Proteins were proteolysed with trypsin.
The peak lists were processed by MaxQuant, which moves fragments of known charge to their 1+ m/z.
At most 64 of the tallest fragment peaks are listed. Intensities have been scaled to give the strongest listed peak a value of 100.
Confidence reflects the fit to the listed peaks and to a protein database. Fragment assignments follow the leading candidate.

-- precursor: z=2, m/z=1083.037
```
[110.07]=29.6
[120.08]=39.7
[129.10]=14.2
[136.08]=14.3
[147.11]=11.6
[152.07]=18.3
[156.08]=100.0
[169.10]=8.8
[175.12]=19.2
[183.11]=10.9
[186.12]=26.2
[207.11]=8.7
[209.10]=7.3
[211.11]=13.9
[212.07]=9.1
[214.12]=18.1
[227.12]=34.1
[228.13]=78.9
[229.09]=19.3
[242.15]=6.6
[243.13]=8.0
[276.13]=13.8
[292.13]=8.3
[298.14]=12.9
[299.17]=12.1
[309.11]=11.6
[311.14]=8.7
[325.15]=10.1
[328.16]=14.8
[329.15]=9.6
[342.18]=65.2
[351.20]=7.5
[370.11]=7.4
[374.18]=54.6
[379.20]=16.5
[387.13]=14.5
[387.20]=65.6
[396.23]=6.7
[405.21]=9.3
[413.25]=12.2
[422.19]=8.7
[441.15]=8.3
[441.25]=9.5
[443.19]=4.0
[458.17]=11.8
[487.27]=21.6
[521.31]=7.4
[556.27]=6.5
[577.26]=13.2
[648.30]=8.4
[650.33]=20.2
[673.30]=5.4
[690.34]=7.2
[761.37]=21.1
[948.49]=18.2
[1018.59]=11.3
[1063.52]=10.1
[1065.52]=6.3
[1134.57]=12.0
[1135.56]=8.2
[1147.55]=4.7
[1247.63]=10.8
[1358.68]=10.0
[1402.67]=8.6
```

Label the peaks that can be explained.
H immonium: 110.07
F immonium: 120.08
Y immonium: 136.08
y1: 156.08
int NV-CO: 186.12
y2-H2O: 209.10
b2-NH3: 211.11
int NV: 214.12
y2: 227.12
b2: 228.13
int NN: 229.09
int QL: 242.15
int FQ: 276.13
int QY: 292.13
int GLQ: 299.17
b3-NH3: 325.15
int NNV: 328.16
int NVD: 329.15
b3: 342.18
y3: 374.18
int LQY: 405.21
a4: 413.25
b4: 441.25
int NNVD: 443.19
y4: 487.27
b5: 556.27
y5: 650.33
y8: 948.49
y9: 1063.52
y10: 1134.57
y11: 1247.63
y12-NH3: 1358.68

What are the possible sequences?
LNNVDSFQLADGLQYIFAH
Probability: 0.99